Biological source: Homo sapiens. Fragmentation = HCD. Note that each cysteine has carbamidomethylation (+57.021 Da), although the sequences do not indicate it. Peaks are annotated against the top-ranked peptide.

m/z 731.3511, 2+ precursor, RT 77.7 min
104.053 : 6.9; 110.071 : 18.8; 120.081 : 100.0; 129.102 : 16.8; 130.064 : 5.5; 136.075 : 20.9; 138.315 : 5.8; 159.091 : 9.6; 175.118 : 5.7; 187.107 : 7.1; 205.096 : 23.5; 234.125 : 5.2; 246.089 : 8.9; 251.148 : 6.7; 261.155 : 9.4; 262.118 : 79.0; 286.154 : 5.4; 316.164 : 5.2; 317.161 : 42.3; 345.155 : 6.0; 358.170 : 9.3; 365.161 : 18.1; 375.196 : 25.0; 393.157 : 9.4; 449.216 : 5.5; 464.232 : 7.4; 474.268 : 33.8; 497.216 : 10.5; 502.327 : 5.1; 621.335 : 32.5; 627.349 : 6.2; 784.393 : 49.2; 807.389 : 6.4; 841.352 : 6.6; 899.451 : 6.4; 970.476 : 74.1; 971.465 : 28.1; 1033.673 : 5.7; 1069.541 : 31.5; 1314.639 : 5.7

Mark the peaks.
y2 at 261.16, y3 at 375.20, y4 at 474.27, y5 at 621.34, y6 at 784.39, y7 at 970.48, y8 at 1069.54, y11 at 1314.64, b2 at 205.10, b3 at 262.12, b4 at 393.16, y1-H2O at 129.10, y3-NH3 at 358.17, a3 at 234.13, a4 at 365.16, GGM internal at 246.09, VW internal at 286.15, GGMV internal at 345.16, VWY internal at 449.22, WYF internal at 497.22, immonium M at 104.05, immonium F at 120.08, immonium Y at 136.08, immonium W at 159.09

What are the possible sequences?
FGGMVWYFVNNK
Conf.: 99%
Competing matches: none found

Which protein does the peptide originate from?
Small ribosomal subunit protein mS22 (MRPS22, P82650), residues 268 to 279.

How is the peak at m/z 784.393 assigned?
The annotation at m/z 784.393 is y6, which stands for the last 6 residues (YFVNNK), charge 1+.

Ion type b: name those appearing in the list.
b2, b3 and b4.